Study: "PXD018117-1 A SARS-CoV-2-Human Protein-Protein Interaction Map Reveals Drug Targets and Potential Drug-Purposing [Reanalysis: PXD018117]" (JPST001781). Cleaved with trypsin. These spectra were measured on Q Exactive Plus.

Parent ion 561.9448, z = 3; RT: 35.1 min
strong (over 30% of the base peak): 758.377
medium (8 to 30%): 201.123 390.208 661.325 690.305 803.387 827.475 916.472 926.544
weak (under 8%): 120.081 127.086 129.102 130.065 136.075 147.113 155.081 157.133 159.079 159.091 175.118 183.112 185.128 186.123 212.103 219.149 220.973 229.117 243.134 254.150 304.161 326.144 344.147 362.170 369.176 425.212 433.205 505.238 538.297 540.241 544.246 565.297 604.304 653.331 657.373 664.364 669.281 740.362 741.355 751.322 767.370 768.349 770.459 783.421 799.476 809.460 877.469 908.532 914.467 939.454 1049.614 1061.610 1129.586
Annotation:
175.118: y_1 +R
304.161: y_2 +E
433.205: y_3 +E
690.305: y_5 +EQ
803.387: y_6 +I
916.472: y_7 +I
1129.586: y_9 +NV
565.297: y_9^2+
229.117: b_2 +DL
344.147: b_3 +D
669.281: b_6 +PNN
768.349: b_7 +V
751.322: b_7-NH3
201.123: a_2
326.144: int(PNN)
425.212: int(PNNV)
538.297: int(PNNVI)
Proposed sequence: DLDPNNVIIEQEER
Probability correct: 0.99
Not ruled out: none found
Modifications: none; Calculated mass: 1682.8111 Da; Mass error: +0.8 ppm; Share of listed intensity explained: 27%
Apparently also in the isolation window: KLQTWIGVPGVDQSR, charge 3, m/z 561.98; its peaks: y_3 390.208, y_4 505.238, y_5 604.304, b_5 657.373, y_6 661.325, y_7 758.377, b_6 770.459, b_7 827.475, y_9 914.467, b_8 926.544